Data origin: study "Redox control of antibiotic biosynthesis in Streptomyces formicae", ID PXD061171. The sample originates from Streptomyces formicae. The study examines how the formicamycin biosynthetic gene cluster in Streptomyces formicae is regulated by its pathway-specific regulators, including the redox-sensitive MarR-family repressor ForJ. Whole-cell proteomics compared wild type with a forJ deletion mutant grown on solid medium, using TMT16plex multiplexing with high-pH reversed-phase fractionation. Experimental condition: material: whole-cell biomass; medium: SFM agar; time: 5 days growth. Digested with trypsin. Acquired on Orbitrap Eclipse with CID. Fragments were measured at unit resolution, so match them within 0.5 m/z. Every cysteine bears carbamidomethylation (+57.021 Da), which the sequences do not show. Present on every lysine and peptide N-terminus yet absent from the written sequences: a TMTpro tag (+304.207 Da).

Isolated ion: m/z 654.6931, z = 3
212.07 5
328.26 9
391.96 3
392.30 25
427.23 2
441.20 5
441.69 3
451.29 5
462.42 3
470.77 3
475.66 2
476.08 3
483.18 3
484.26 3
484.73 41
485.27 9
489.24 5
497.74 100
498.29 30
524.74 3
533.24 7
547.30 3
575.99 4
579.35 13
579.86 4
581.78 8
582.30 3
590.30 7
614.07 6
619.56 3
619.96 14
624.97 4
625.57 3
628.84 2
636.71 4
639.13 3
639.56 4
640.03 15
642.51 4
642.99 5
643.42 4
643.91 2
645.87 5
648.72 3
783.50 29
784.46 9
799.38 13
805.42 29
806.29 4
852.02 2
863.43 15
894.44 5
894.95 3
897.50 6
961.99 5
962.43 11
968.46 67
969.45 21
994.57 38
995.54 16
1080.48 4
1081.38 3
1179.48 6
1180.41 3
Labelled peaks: {"y7^2": 392.30, "b6^2": 484.73, "y9^2": 497.74, "b7^2": 533.24, "b2": 547.30, "y10^2": 579.35, "b8^2": 590.30, "y7": 783.50, "y7 M+1": 784.46, "b5": 805.42, "b5 M+1": 806.29, "b14^2": 894.44, "y8": 897.50, "b6": 968.46, "b6 M+1": 969.45, "y9": 994.57, "y9 M+1": 995.54}
Match: LESGNYPNPPTSLLR
Est. probability: 0.90
Precursor error: +1.6 ppm; Bond coverage: 6 of 14; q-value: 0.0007; Protein: DNA-binding protein (KY5_0337, A0A291Q1I0); Location: 56-70; Order not fixed by the main ion series: L1-E2, S3-N5, P9-L14